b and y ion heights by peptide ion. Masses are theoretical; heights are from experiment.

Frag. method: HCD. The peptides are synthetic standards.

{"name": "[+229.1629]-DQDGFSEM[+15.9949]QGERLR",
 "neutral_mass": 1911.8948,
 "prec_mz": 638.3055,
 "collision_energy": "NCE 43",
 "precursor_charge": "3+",
 "ions": [[175.119, 88, "y1"], [222.656, 35, "y3(2+)"], [287.177, 2, "y4(2+)"], [288.203, 29, "y2"], [315.688, 12, "y5(2+)"], [345.197, 47, "b1"], [379.717, 15, "y6(2+)"], [444.304, 9, "y3"], [453.235, 2, "y7(2+)"], [473.256, 36, "b2"], [573.347, 1, "y4"], [588.283, 94, "b3"], [630.368, 8, "y5"], [645.304, 100, "b4"], [663.317, 2, "y11(2+)"], [758.427, 4, "y6"], [792.373, 31, "b5"], [879.405, 16, "b6"], [1008.447, 11, "b7"]]}

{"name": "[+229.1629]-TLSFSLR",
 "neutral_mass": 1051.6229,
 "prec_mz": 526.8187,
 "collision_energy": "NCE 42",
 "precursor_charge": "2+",
 "ions": [[175.119, 100, "y1"], [288.203, 9, "y2"], [331.218, 27, "b1"], [375.235, 5, "y3"], [444.302, 24, "b2"], [522.303, 6, "y4"], [531.334, 55, "b3"], [609.336, 10, "y5"], [678.402, 28, "b4"], [722.420, 12, "y6"], [765.434, 30, "b5"]]}

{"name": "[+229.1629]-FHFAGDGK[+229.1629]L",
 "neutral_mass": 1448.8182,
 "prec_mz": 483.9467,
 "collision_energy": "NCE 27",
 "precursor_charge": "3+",
 "ions": [[132.102, 2, "y1"], [257.652, 24, "b2(2+)"], [331.187, 81, "b3(2+)"], [359.718, 2, "y5(2+)"], [366.705, 71, "b4(2+)"], [377.239, 7, "b1"], [395.216, 21, "b5(2+)"], [452.729, 39, "b6(2+)"], [468.771, 8, "y7(2+)"], [481.240, 8, "b7(2+)"], [489.360, 8, "y2"], [514.298, 100, "b2"], [546.381, 34, "y3"], [661.408, 17, "y4"], [718.430, 66, "y5"], [732.403, 3, "b4"], [789.467, 27, "y6"], [936.535, 2, "y7"]]}

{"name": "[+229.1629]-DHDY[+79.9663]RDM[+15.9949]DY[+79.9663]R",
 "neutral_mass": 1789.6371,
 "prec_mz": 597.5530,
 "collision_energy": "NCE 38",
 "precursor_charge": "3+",
 "ions": [[175.119, 15, "y1"], [241.632, 3, "b2(2+)"], [299.145, 6, "b3(2+)"], [345.197, 30, "b1"], [418.149, 100, "y2"], [420.660, 4, "b4(2+)"], [482.256, 8, "b2"], [498.711, 5, "b5(2+)"], [533.176, 6, "y3"], [556.224, 18, "b6(2+)"], [597.283, 90, "b3"], [597.688, 13, "y7(2+)"], [680.211, 2, "y4"], [687.255, 13, "b8(2+)"], [723.731, 4, "y9(2+)"], [795.238, 2, "y5"]]}

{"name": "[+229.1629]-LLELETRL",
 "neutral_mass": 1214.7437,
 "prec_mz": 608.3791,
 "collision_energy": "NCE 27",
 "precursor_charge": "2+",
 "ions": [[132.102, 2, "y1"], [343.254, 18, "b1"], [389.251, 100, "y3"], [456.338, 8, "b2"], [542.832, 34, "b7(2+)"], [585.381, 24, "b3"], [631.377, 18, "y5"], [698.465, 9, "b4"], [760.420, 5, "y6"], [827.508, 67, "b5"], [873.504, 10, "y7"], [928.555, 4, "b6"]]}

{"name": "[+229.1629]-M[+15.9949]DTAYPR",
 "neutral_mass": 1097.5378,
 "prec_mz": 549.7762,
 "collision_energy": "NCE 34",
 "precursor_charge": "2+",
 "ions": [[175.119, 34, "y1"], [272.172, 20, "y2"], [377.206, 4, "b1"], [435.235, 4, "y3"], [492.233, 32, "b2"], [506.272, 16, "y4"], [593.280, 4, "b3"], [607.320, 100, "y5"], [664.317, 19, "b4"], [722.347, 20, "y6"], [827.381, 35, "b5"], [924.433, 2, "b6"]]}

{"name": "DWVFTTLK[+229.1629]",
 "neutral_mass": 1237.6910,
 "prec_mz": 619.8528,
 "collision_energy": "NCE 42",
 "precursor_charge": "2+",
 "ions": [[302.114, 100, "b2"], [376.276, 80, "y1"], [401.182, 11, "b3"], [489.360, 37, "y2"], [590.407, 36, "y3"], [691.455, 39, "y4"], [838.524, 31, "y5"], [937.592, 7, "y6"]]}

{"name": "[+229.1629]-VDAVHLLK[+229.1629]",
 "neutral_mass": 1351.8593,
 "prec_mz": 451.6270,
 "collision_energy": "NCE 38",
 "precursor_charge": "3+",
 "ions": [[329.239, 9, "b1"], [370.255, 16, "y4(2+)"], [376.219, 44, "b5(2+)"], [376.276, 77, "y1"], [432.761, 3, "b6(2+)"], [444.266, 58, "b2"], [489.360, 100, "y2"], [515.303, 93, "b3"], [602.444, 45, "y3"], [614.371, 99, "b4"], [739.503, 4, "y4"], [751.430, 5, "b5"]]}

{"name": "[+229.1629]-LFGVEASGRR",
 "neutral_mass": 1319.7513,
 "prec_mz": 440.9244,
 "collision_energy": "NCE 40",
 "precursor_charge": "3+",
 "ions": [[175.119, 54, "y1"], [194.624, 2, "y3(2+)"], [238.140, 5, "y4(2+)"], [273.659, 22, "y5(2+)"], [331.220, 1, "y2"], [338.180, 5, "y6(2+)"], [343.254, 45, "b1"], [387.714, 2, "y7(2+)"], [388.242, 4, "y3"], [416.225, 7, "y8(2+)"], [475.274, 7, "y4"], [489.759, 12, "y9(2+)"], [490.323, 34, "b2"], [546.311, 11, "y5"], [547.344, 100, "b3"], [573.827, 2, "b9(2+)"], [646.413, 23, "b4"], [675.353, 11, "y6"], [774.422, 1, "y7"], [775.455, 11, "b5"], [831.443, 4, "y8"], [846.492, 1, "b6"], [978.512, 3, "y9"]]}

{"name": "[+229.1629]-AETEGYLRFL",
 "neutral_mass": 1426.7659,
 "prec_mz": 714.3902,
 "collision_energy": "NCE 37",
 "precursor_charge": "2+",
 "ions": [[132.102, 5, "y1"], [279.170, 32, "y2"], [301.207, 48, "b1"], [430.250, 54, "b2"], [435.271, 13, "y3"], [531.298, 26, "b3"], [548.355, 9, "y4"], [575.309, 96, "b8(2+)"], [648.843, 11, "b9(2+)"], [660.340, 49, "b4"], [711.419, 4, "y5"], [717.362, 100, "b5"], [768.440, 56, "y6"], [880.425, 82, "b6"], [897.483, 11, "y7"], [993.509, 24, "b7"], [998.531, 29, "y8"], [1127.573, 20, "y9"]]}

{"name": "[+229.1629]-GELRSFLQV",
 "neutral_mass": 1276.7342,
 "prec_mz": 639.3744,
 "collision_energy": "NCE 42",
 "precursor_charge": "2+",
 "ions": [[118.086, 14, "y1"], [246.145, 24, "y2"], [287.192, 20, "b1"], [343.213, 73, "b4(2+)"], [386.729, 31, "b5(2+)"], [416.234, 100, "b2"], [460.264, 47, "b6(2+)"], [516.806, 53, "b7(2+)"], [529.318, 53, "b3"], [580.835, 43, "b8(2+)"], [685.419, 8, "b4"], [862.515, 67, "y7"], [919.520, 12, "b6"], [1032.604, 8, "b7"]]}

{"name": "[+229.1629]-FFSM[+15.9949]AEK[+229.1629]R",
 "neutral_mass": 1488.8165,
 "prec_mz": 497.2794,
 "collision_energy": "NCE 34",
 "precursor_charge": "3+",
 "ions": [[175.119, 30, "y1"], [266.692, 100, "y2(2+)"], [331.213, 4, "y3(2+)"], [366.732, 11, "y4(2+)"], [377.239, 16, "b1"], [524.307, 15, "b2"], [532.377, 3, "y2"], [557.300, 3, "y7(2+)"], [611.339, 14, "b3"], [658.360, 7, "b7(2+)"], [758.374, 3, "b4"], [829.412, 1, "b5"], [958.454, 2, "b6"], [1113.592, 3, "y7"]]}

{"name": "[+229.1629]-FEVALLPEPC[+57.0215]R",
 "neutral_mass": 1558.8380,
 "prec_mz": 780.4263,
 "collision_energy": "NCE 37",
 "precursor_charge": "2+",
 "ions": [[175.119, 69, "y1"], [335.150, 3, "y2"], [377.239, 33, "b1"], [432.202, 100, "y3"], [506.281, 71, "b2"], [561.245, 2, "y4"], [605.350, 39, "b3"], [658.298, 32, "y5"], [676.387, 78, "b4"], [771.382, 18, "y6"], [789.471, 75, "b5"], [884.466, 13, "y7"], [902.555, 42, "b6"], [955.503, 21, "y8"], [1054.571, 20, "y9"], [1128.650, 9, "b8"], [1183.614, 16, "y10"], [1385.734, 8, "b10"]]}

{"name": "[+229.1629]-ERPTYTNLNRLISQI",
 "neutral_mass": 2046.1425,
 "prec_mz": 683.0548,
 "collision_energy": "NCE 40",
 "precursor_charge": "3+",
 "ions": [[132.102, 26, "y1"], [258.161, 50, "b2(2+)"], [347.193, 9, "y3"], [359.213, 24, "b1"], [489.266, 32, "b6(2+)"], [515.314, 24, "b2"], [546.288, 100, "b7(2+)"], [602.830, 50, "b8(2+)"], [659.851, 44, "b9(2+)"], [737.902, 32, "b10(2+)"], [794.444, 24, "b11(2+)"], [843.505, 41, "y7"], [850.986, 26, "b12(2+)"], [894.502, 26, "b13(2+)"], [956.589, 12, "y8"], [958.531, 12, "b14(2+)"], [1070.632, 24, "y9"], [1171.679, 18, "y10"]]}